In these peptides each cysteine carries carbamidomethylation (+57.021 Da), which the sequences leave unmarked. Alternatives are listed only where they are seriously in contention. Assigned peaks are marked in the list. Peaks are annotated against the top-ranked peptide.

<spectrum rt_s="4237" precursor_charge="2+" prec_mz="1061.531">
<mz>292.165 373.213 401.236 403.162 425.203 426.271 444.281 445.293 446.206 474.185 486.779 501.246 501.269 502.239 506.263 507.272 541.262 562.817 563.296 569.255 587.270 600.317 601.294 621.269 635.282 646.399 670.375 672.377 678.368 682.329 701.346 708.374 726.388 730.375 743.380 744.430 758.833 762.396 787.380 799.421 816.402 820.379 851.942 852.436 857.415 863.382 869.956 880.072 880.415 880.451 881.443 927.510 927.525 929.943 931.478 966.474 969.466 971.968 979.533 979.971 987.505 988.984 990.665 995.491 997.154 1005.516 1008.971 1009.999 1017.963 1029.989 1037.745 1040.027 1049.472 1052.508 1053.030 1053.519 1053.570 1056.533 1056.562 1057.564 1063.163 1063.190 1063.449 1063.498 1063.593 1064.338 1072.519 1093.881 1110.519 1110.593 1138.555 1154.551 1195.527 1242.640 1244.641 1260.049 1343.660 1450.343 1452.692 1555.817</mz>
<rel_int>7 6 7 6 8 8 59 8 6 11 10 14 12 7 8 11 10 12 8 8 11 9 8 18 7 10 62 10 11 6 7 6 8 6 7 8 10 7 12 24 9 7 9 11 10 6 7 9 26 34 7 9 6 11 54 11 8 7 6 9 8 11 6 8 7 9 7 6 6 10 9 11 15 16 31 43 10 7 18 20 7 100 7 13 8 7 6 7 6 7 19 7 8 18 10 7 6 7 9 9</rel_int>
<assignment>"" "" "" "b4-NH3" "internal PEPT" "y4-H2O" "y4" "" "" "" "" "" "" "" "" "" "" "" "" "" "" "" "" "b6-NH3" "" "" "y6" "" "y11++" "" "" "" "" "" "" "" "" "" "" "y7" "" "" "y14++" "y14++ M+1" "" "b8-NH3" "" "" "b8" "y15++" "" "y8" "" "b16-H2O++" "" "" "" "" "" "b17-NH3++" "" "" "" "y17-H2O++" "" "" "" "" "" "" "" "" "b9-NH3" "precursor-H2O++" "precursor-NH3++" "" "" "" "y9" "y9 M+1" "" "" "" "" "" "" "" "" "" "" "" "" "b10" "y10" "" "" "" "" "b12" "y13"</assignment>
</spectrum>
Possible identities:
* NFTGFAELWEKEPEPTVK (high)
Chemical formula: C99H144N22O30
Theoretical neutral mass: 2121.0419 Da
Share of listed intensity explained: 37%
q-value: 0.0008
Precursor neutral mass: 2121.047 Da
Residues whose order the peaks leave open: N1-T3, A6-E7, P13-E14, P15-K18

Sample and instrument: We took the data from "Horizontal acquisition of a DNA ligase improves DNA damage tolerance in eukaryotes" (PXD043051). The sample derives from Adineta vaga. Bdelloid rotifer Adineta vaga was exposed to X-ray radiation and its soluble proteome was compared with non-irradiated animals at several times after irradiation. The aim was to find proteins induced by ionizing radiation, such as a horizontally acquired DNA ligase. Conditions of this sample: material: whole animal soluble protein extract. For digestion, trypsin was used. MS instrument: timsTOF Pro.